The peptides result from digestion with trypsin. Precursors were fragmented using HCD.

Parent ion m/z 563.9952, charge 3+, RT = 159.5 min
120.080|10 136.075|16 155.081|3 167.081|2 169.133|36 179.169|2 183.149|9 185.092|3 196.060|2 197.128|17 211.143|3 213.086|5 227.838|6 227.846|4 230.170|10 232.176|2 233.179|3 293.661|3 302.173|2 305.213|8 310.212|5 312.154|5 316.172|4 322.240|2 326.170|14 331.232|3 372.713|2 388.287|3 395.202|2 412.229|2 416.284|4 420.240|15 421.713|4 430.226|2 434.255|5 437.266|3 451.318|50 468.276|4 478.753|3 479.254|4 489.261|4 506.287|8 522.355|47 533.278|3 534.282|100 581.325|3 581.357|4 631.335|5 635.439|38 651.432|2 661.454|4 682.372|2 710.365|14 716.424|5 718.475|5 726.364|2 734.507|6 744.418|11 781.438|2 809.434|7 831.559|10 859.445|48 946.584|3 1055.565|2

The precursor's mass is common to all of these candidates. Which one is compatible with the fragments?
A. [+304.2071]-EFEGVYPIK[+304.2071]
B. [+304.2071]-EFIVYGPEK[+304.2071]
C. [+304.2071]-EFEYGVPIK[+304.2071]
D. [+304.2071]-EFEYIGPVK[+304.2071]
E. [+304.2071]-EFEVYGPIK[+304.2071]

E; [+304.2071]-EFEVYGPIK[+304.2071].

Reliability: 99%
Assignments: 120.080 imm F; 136.075 imm Y; 305.213 cleaved tag; 331.232 y3^2; 434.255 b1; 451.318 y1; 581.325 b2; 661.454 y3; 682.372 a3; 710.365 b3; 718.475 y4; 781.438 a4; 809.434 b4
Likely interfering peptide: [+304.2071]-DNPLDPVLAK[+304.2071], 3+, precursor 564.01. Ions: 522.355 y2; 534.282 b2; 631.335 b3; 635.439 y3; 734.507 y4; 744.418 b4; 831.559 y5; 859.445 b5; 946.584 y6; 1055.565 b7